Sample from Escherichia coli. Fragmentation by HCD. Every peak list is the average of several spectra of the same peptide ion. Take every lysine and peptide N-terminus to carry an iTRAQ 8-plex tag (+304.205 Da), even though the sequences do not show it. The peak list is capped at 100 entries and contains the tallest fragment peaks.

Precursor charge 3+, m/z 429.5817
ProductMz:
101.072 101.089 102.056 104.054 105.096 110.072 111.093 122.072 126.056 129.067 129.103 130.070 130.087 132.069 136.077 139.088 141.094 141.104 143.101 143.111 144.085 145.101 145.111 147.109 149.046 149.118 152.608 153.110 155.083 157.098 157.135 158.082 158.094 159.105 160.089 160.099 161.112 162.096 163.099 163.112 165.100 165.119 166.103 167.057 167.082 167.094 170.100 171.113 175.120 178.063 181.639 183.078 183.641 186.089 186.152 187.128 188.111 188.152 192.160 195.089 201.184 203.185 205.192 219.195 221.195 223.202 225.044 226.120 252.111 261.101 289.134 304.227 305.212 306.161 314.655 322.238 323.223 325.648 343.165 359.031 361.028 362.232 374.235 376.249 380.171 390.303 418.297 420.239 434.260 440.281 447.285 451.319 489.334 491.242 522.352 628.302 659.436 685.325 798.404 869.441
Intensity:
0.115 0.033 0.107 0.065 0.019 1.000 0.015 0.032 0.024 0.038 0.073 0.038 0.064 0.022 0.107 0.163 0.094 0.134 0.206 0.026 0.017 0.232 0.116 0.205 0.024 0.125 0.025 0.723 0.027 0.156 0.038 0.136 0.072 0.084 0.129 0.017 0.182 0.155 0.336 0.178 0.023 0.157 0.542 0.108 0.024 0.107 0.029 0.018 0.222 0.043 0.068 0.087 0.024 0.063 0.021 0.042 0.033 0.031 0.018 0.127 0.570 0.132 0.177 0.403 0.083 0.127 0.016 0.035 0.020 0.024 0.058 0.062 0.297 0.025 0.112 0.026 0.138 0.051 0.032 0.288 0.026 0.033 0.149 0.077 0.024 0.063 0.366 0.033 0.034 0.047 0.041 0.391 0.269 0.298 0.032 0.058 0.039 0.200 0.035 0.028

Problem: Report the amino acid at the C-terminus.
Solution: The residue is arginine (R).

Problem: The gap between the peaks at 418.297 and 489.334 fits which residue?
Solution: Difference 71.037, in line with alanine (A) (residue mass 71.037).

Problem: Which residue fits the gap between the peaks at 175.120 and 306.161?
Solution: Between the peaks lies a gap of 131.041, matching methionine (M), for which the residue mass is 131.040.

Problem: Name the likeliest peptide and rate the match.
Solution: IAIGHGQMR (confidence 0.99)

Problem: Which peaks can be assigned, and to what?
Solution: Q immonium 101.072, M immonium 104.054, H immonium 110.072, y1-NH3 158.094, y1 175.120, int GHG 252.111, y2-NH3 289.134, tag ion 305.212, y2 306.161, y5++ 314.655, y6++ 343.165, int GHGQ 380.171, a1 390.303, b1 418.297, b2 489.334, y4 491.242, y5 628.302, b4 659.436, y6 685.325, y7 798.404, y8 869.441

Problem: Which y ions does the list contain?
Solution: y1, y2, y4, y5, y6, y7 and y8.